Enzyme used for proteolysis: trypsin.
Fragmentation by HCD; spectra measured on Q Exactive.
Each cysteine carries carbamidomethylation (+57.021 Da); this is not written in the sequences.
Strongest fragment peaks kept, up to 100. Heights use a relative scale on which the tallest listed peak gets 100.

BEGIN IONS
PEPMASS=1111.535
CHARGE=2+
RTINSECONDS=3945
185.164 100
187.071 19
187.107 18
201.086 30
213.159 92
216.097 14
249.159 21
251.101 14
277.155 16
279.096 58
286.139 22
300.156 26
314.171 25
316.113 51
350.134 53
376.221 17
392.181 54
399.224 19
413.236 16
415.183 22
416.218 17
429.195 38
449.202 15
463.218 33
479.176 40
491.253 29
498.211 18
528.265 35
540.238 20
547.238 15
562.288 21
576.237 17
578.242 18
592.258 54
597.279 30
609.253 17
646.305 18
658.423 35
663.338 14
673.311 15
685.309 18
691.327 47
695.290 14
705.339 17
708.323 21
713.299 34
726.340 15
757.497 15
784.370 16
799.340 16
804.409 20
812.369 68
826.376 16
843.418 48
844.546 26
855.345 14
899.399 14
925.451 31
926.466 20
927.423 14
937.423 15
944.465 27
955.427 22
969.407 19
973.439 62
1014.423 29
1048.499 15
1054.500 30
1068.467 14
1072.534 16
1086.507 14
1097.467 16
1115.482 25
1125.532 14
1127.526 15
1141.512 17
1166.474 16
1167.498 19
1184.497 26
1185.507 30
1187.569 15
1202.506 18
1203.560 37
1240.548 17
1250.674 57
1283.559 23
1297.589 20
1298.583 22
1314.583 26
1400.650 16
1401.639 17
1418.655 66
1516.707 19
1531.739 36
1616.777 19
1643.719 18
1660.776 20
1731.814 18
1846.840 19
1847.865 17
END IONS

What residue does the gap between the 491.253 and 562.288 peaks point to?
The interval measures 71.035 and matches alanine (A), residue mass 71.037.

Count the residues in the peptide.
It contains 20 residues.

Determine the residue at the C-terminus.
Valine, i.e. V.

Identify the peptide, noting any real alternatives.
VLYDAELSQMQTHVSDTSVV
Posterior probability: 0.99

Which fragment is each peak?
a2 (185.164) | b2 (213.159) | AEL internal (314.171) | DAE internal (316.113) | YDA internal (350.134) | b3 (376.221) | LYD internal (392.181) | DAEL internal (429.195) | LYDA internal (463.218) | YDAE internal (479.176) | b4 (491.253) | MQTH internal (498.211) | b5 (562.288) | b6-H2O (673.311) | b6 (691.327) | b7 (804.409) | y8 (843.418) | y9 (944.465) | y11 (1203.560) | y12-NH3 (1314.583) | y13-H2O (1400.650) | y13-NH3 (1401.639) | y13 (1418.655) | b13 (1516.707) | y14 (1531.739) | y15 (1660.776) | y16 (1731.814) | y17 (1846.840)

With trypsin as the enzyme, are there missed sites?
No missed cleavages.